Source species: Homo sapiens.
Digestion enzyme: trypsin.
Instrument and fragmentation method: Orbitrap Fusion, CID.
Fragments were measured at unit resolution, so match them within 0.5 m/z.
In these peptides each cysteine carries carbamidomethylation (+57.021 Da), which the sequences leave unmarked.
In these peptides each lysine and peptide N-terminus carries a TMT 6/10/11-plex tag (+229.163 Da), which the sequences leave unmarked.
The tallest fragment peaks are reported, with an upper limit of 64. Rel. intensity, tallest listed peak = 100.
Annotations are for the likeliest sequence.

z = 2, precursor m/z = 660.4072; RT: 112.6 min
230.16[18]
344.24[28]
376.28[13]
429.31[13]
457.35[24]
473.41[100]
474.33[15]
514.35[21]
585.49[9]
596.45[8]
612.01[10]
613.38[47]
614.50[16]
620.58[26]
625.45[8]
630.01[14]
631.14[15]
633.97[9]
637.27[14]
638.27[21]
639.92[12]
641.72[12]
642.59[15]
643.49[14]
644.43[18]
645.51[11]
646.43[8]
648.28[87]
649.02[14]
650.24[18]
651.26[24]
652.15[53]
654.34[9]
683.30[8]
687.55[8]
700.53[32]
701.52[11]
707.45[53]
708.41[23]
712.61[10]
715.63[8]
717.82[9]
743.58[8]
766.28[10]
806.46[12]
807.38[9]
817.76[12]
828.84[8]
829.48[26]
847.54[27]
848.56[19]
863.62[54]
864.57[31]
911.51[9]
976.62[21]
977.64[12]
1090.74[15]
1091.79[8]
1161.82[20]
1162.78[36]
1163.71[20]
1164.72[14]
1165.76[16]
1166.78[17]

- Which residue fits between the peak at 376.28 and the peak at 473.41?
  Taking the difference yields 97.13, in agreement with proline (P), residue mass 97.05.

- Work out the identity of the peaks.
  376.28 = y1 +K, 473.41 = y2 +P, 620.58 = y3 +F, 707.45 = y4 +S, 806.46 = y5 +V, 863.62 = y6 +G, 976.62 = y7 +L, 344.24 = b1 +N, 457.35 = b2 +L, 514.35 = b3 +G, 613.38 = b4 +V, 700.53 = b5 +S, 847.54 = b6 +F, 596.45 = b4-NH3, 683.30 = b5-NH3, 829.48 = b6-H2O, 429.31 = a2, 585.49 = a4, 474.33 = y2+i, 614.50 = b4+i, 701.52 = b5+i, 708.41 = y4+i, 848.56 = b6+i, 864.57 = y6+i, 977.64 = y7+i

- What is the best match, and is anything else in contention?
  NLGVSFPK
Probability correct: 99%

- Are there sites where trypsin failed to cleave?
  No site was missed.

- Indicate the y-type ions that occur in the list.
  y1, y2, y3, y4, y5, y6 and y7.

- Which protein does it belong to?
  Outer kinetochore KNL1 complex subunit KNL1 (KNL1, Q8NG31), residues 1222 to 1229.